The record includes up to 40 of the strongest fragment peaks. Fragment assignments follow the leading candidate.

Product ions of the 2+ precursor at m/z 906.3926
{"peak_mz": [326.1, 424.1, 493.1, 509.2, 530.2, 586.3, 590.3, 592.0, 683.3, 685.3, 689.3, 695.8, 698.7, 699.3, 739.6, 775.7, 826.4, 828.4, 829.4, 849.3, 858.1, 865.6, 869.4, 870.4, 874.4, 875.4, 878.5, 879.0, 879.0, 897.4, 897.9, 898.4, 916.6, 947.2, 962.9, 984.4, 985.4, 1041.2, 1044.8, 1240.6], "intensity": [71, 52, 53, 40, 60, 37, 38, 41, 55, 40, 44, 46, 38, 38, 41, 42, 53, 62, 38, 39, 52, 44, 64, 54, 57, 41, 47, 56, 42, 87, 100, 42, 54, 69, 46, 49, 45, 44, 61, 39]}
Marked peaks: y4 (509.2); y7 +GYV (828.4); y14^2+ (858.1); b3 +PLD (326.1); b6 +QND (683.3); b7 +W (869.4); b8 +D (984.4); p-H2O^2+ (897.4); y7 13C (829.4)
Candidate: PLDQNDWDGYVNM[+15.9949]TK (high, 99%)
Modified residues: oxidation on M13
Molecular formula: C78H114N20O28S
Error: -6.9 ppm
Share of listed intensity explained: 26%
Bonds covered: 6 of 14
Cleavage: one end was not made by the enzyme
Stretches of unproven order: L2-D3, Q4-D6, G9-V11, N12-K15

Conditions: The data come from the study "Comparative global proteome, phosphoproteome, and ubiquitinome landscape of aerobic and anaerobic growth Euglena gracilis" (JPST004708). This sample is of Euglena gracilis origin. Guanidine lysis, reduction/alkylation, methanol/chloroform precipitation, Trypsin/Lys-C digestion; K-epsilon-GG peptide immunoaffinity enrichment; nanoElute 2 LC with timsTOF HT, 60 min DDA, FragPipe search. Sample conditions: strain: NIES-48; material: cells; treatment: aerobic; medium: nitrogen-free modified Cramer-Myers medium pH 3.5; extract: K-epsilon-GG ubiquitin remnant peptide enrichment; method: timsTOF HT, 60 min gradient, DDA. Proteins were cut into peptides with trypsin. Fragment m/z values are accurate only to about 0.5.